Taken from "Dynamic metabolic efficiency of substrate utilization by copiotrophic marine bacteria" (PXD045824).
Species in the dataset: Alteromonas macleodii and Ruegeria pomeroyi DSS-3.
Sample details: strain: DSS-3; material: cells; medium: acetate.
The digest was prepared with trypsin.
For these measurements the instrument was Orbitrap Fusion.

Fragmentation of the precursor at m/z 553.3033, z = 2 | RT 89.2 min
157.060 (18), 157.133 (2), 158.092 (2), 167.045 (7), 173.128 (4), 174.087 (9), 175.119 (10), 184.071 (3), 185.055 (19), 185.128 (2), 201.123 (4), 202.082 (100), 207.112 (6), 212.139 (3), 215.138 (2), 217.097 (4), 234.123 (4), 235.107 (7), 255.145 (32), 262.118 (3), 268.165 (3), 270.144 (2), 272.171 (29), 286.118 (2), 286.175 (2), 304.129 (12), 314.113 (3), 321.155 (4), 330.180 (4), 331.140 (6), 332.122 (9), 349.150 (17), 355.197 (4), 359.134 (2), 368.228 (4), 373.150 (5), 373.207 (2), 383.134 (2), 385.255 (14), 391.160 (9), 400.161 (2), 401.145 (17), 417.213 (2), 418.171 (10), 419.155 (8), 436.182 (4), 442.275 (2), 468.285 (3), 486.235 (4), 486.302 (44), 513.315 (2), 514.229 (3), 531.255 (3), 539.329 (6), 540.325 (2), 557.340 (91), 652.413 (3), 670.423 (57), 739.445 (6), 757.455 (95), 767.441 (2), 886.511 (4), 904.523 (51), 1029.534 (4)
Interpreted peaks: 175.12 (y1 +R) | 272.17 (y2 +P) | 385.26 (y3 +L) | 486.30 (y4 +T) | 557.34 (y5 +A) | 670.42 (y6 +L) | 757.46 (y7 +S) | 904.52 (y8 +F) | 202.08 (b2 +SN) | 349.15 (b3 +F) | 436.18 (b4 +S) | 158.09 (y1-NH3) | 255.15 (y2-NH3) | 368.23 (y3-NH3) | 539.33 (y5-H2O) | 652.41 (y6-H2O) | 739.45 (y7-H2O) | 886.51 (y8-H2O) | 184.07 (b2-H2O) | 185.06 (b2-NH3) | 331.14 (b3-H2O) | 332.12 (b3-NH3) | 418.17 (b4-H2O) | 419.16 (b4-NH3) | 531.26 (b5-H2O) | 174.09 (a2) | 321.16 (a3) | 157.13 (int(LA-CO)) | 173.13 (int(SL-CO)) | 185.13 (int(LA)) | 201.12 (int(SL)) | 207.11 (int(FS-CO)) | 215.14 (int(TL)) | 217.10 (int(FS-H2O)) | 234.12 (int(NF-CO)) | 235.11 (int(FS)) | 262.12 (int(NF)) | 268.17 (int(LAT-H2O)) | 286.18 (int(LAT)) | 373.21 (int(SLAT))
Top hit: SNFSLATLPR [0.99]
Modifications: none | Molecular formula: C49H80N14O15 | Calculated monoisotopic mass: 1104.5928 Da | Error: -0.6 ppm | Bond coverage: 8 of 9 | From protein: Beta sliding clamp (dnaN, Q5LWV3) | Protein's organism: Ruegeria pomeroyi | Observed mass: 1104.592 Da | Residues whose order the peaks leave open: S1-N2